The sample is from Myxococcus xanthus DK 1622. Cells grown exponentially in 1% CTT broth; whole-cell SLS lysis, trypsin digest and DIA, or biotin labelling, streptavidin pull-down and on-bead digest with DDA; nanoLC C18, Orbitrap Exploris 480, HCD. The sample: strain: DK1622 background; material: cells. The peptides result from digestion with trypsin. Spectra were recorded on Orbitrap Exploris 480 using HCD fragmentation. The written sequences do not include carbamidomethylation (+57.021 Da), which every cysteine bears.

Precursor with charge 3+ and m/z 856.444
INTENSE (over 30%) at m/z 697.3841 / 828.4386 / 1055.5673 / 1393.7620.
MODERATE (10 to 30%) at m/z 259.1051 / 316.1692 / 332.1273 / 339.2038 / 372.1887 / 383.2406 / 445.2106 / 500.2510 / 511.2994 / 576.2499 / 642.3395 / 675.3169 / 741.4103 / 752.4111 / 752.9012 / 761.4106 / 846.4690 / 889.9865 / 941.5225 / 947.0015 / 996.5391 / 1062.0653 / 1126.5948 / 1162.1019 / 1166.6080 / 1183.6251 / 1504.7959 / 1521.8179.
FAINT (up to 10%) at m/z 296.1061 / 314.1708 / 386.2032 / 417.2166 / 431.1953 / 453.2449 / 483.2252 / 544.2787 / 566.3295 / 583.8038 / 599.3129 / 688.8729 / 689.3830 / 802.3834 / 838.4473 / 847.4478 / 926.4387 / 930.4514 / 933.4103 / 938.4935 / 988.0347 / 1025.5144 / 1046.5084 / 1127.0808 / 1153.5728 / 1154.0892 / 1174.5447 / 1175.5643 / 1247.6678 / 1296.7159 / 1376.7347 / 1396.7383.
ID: MLAEMVNSGIQPLQNLSVMQHVK, probability 0.99
PTMs: none | Molecular formula: C110H187N31O33S3 | Explained intensity: 86% | Backbone bonds with an ion: 19 of 22 | Species: Myxococcus xanthus | Measured neutral mass: 2566.310 Da
Identified fragments: 259.1051 -> int. NSG | 314.1708 -> int. LAE | 316.1692 -> b(3)+ | 332.1273 -> int. AEM | 339.2038 -> int. IQP | 372.1887 -> int. NSGI | 383.2406 -> y(3)+ | 386.2032 -> int. SGIQ | 417.2166 -> a(4)+ | 431.1953 -> int. AEMV | 445.2106 -> b(4)+ | 453.2449 -> int. PLQN | 511.2994 -> y(4)+ | 566.3295 -> int. PLQNL | 576.2499 -> b(5)+ | 583.8038 -> y(10)-NH3++ | 642.3395 -> y(5)+ | 675.3169 -> b(6)+ | 688.8729 -> y(12)-NH3++ | 697.3841 -> y(12)++ | 741.4103 -> y(6)+ | 752.4111 -> y(13)-H2O++ | 752.9012 -> y(13)-NH3++ | 761.4106 -> y(13)++ | 828.4386 -> y(7)+ | 846.4690 -> y(15)++ | 889.9865 -> y(16)++ | 933.4103 -> b(9)+ | 938.4935 -> y(17)-NH3++ | 941.5225 -> y(8)+ | 947.0015 -> y(17)++ | 988.0347 -> y(18)-NH3++ | 996.5391 -> y(18)++ | 1046.5084 -> b(10)+ | 1055.5673 -> y(9)+ | 1062.0653 -> y(19)++ | 1126.5948 -> y(20)++ | 1153.5728 -> y(21)-NH3++ | 1162.1019 -> y(21)++ | 1166.6080 -> y(10)-NH3+ | 1174.5447 -> b(11)+ | 1183.6251 -> y(10)+ | 1296.7159 -> y(11)+ | 1376.7347 -> y(12)-NH3+ | 1393.7620 -> y(12)+ | 1504.7959 -> y(13)-NH3+ | 1521.8179 -> y(13)+